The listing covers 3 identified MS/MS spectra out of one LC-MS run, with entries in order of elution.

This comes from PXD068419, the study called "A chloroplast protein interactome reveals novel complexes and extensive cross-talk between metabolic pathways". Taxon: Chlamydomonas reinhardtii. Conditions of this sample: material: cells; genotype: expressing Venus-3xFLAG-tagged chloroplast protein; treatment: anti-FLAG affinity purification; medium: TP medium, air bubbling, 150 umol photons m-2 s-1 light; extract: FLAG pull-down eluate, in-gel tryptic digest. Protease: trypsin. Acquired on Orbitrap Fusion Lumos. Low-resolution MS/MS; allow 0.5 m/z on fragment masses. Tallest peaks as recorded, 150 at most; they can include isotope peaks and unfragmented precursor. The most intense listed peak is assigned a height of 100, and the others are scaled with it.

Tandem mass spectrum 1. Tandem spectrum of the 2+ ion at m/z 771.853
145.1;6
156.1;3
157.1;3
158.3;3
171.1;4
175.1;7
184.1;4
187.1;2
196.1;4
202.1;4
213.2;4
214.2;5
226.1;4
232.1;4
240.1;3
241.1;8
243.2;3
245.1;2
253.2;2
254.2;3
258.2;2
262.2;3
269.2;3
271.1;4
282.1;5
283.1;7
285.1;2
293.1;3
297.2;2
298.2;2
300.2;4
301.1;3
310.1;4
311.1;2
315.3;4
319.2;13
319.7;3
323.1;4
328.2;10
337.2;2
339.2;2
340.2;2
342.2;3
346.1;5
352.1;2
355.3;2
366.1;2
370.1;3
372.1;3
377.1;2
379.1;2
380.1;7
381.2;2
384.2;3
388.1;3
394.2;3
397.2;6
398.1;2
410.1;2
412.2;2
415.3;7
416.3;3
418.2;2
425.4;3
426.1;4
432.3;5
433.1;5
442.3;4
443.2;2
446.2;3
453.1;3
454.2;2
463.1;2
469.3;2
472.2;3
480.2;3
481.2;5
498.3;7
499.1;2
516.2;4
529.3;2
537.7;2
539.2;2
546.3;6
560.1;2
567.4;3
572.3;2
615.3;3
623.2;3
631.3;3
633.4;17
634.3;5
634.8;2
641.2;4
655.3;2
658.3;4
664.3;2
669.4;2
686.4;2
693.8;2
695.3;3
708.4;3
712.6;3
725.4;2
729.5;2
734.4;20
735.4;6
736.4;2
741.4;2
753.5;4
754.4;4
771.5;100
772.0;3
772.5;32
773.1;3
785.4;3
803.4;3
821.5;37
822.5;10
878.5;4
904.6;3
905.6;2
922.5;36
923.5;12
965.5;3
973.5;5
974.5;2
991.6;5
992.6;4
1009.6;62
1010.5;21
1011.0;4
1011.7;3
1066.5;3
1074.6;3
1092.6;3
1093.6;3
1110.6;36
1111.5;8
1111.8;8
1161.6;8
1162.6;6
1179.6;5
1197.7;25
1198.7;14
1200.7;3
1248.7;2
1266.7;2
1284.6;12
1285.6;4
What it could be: {"GGSGSSTSTSTSNLGSR": "99%"}
Monoisotopic mass: 1541.6918 Da; Species: Chlamydomonas reinhardtii
Matched peaks:
175.1  y1
184.1  b3-H2O
202.1  b3
241.1  b4-H2O
262.2  y2
319.2  y3
328.2  b5-H2O
346.1  b5
432.3  y4
516.2  b7-H2O
546.3  y5
633.4  y6
634.3  y6+i
734.4  y7
735.4  y7+i
803.4  y8-H2O
821.5  y8
822.5  y8+i
922.5  y9
923.5  y9+i
991.6  y10-H2O
1009.6  y10
1010.5  y10+i
1092.6  y11-H2O
1110.6  y11
1179.6  y12-H2O
1197.7  y12
1198.7  y12+i
1284.6  y13
1285.6  y13+i

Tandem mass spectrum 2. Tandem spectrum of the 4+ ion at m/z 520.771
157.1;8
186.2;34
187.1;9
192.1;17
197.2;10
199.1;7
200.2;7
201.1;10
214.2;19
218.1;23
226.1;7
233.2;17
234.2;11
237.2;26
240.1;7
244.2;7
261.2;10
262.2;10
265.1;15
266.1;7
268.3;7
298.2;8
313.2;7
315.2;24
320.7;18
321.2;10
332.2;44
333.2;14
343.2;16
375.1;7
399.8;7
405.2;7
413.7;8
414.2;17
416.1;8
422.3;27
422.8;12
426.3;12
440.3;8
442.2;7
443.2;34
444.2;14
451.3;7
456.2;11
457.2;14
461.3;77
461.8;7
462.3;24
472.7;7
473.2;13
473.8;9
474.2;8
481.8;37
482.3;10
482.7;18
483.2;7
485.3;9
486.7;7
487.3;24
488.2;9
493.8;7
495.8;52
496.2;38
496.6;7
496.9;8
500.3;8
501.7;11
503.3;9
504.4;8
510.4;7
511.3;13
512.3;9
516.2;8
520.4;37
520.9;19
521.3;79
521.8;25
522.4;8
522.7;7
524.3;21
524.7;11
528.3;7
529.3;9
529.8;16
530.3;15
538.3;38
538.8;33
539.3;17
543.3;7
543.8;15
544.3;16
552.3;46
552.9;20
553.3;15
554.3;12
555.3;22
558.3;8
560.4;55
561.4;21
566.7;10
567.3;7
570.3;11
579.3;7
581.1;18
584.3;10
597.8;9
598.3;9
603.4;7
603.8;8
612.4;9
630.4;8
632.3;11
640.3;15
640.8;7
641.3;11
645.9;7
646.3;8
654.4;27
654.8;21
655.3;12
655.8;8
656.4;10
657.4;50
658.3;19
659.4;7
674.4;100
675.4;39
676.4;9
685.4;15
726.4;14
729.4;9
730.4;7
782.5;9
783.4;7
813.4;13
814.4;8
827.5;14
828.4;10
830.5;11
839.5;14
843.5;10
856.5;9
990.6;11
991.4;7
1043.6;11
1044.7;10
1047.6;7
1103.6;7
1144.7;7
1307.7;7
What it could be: {"YTKQHANFLFGVNVENAK": "99%"}
Monoisotopic mass: 2079.0538 Da; Species: Chlamydomonas reinhardtii
Matched peaks:
197.2  b3²⁺
218.1  y2
237.2  a2
261.2  b4²⁺
265.1  b2
315.2  y3-NH3
332.2  y3
422.3  b7²⁺
461.3  y4
495.8  b8²⁺
503.3  b4-H2O
552.3  b9²⁺
560.4  y5
561.4  y5+i
630.4  a5
640.3  b5-H2O
654.4  b11²⁺
657.4  y6-NH3
674.4  y6
675.4  y6+i
729.4  b6
830.5  y8
843.5  b7
990.6  b8
991.4  b8+i
1103.6  b9
1307.7  b11

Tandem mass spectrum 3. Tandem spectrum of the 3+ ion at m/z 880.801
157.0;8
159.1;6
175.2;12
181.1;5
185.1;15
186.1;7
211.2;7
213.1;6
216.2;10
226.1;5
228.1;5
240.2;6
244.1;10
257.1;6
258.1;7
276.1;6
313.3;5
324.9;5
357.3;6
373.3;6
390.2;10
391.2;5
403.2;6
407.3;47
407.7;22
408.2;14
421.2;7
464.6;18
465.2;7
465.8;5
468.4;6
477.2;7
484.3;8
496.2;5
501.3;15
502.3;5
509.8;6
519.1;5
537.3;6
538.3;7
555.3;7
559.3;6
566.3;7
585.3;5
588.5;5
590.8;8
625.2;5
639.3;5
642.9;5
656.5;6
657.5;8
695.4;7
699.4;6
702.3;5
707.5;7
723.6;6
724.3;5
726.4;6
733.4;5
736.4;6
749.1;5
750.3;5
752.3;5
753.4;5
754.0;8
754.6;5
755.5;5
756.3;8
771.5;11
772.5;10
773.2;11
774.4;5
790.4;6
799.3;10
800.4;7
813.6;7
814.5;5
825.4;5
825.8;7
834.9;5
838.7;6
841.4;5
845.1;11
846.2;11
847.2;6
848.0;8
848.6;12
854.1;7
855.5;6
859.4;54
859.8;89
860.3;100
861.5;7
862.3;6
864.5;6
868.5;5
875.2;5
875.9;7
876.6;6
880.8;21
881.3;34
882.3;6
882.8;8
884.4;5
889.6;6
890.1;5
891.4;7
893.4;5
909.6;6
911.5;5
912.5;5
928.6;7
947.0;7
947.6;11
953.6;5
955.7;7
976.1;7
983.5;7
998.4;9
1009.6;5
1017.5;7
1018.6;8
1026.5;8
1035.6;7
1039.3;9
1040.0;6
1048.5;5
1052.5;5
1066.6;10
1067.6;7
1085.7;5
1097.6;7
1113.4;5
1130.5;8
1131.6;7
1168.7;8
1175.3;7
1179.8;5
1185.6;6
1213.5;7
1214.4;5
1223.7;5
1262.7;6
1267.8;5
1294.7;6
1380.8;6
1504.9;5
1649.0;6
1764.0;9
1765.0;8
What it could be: {"ARGAQVTDM(ox)AIIIVAADDGVRPQTR": "99%"}
Monoisotopic mass: 2639.3813 Da; Species: Chlamydomonas reinhardtii
Matched peaks:
175.2  y1
228.1  b2
276.1  y2
407.3  y7²⁺
501.3  y4
502.3  y4+i
642.9  y12²⁺
657.5  y5
699.4  y13²⁺
771.5  a8
799.3  b8 or b16²⁺
813.6  y7
848.0  y16²⁺ or b17-H2O²⁺
1017.5  b10
1026.5  y9-NH3
1130.5  b11
1185.6  y11